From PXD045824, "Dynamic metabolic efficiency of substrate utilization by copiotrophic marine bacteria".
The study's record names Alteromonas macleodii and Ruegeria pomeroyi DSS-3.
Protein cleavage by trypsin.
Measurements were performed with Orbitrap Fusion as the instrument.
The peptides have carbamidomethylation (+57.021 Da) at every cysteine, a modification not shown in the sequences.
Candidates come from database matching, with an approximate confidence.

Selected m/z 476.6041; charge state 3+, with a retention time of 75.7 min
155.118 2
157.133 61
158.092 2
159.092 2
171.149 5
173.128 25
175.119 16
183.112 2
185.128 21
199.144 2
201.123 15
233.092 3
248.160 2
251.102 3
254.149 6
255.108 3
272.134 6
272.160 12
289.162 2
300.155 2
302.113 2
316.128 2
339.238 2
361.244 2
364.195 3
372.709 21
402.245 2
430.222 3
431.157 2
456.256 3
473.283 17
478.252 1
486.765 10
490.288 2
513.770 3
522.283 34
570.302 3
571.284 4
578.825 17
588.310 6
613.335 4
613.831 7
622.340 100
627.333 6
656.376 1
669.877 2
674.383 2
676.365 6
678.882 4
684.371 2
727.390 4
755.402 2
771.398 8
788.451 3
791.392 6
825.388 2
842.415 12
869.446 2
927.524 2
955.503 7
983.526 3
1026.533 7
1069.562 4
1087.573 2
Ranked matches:
* ALSLAIDRDAINR: 0.99
Theoretical neutral mass: 1426.7892 Da; Share of listed intensity explained: 83%; Source protein: Oligopeptide ABC transporter, periplasmic oligopeptide-binding protein (SPO0560, Q5LVY4); Taxon: Ruegeria pomeroyi; Precursor neutral mass: 1426.790 Da; Order not fixed by the main ion series: none
Ion assignments:
155.118 2 unassigned
157.133 61 a_2
158.092 2 y_1-NH3
159.092 2 unassigned
171.149 5 unassigned
173.128 25 internal LS-CO
175.119 16 y_1
183.112 2 internal LS-H2O
185.128 21 b_2
199.144 2 unassigned
201.123 15 internal LS
233.092 3 unassigned
248.160 2 unassigned
251.102 3 unassigned
254.149 6 b_3-H2O
255.108 3 unassigned
272.134 6 y_2-NH3
272.160 12 b_3
289.162 2 y_2
300.155 2 internal AID
302.113 2 unassigned
316.128 2 unassigned
339.238 2 unassigned
361.244 2 unassigned
364.195 3 y_6-NH3²⁺
372.709 21 y_6²⁺
402.245 2 y_3
430.222 3 y_7²⁺
431.157 2 unassigned
456.256 3 y_4-NH3
473.283 17 y_4
478.252 1 y_8-NH3²⁺
486.765 10 y_8²⁺
490.288 2 unassigned
513.770 3 y_9-NH3²⁺
522.283 34 y_9²⁺
570.302 3 y_5-H2O
571.284 4 y_5-NH3
578.825 17 y_10²⁺
588.310 6 y_5
613.335 4 y_11-H2O²⁺
613.831 7 y_11-NH3²⁺
622.340 100 y_11²⁺
627.333 6 unassigned
656.376 1 unassigned
669.877 2 y_12-H2O²⁺
674.383 2 unassigned
676.365 6 unassigned
678.882 4 y_12²⁺
684.371 2 unassigned
727.390 4 y_6-NH3
755.402 2 unassigned
771.398 8 unassigned
788.451 3 unassigned
791.392 6 unassigned
825.388 2 unassigned
842.415 12 y_7-NH3
869.446 2 unassigned
927.524 2 unassigned
955.503 7 unassigned
983.526 3 unassigned
1026.533 7 y_9-NH3
1069.562 4 unassigned
1087.573 2 unassigned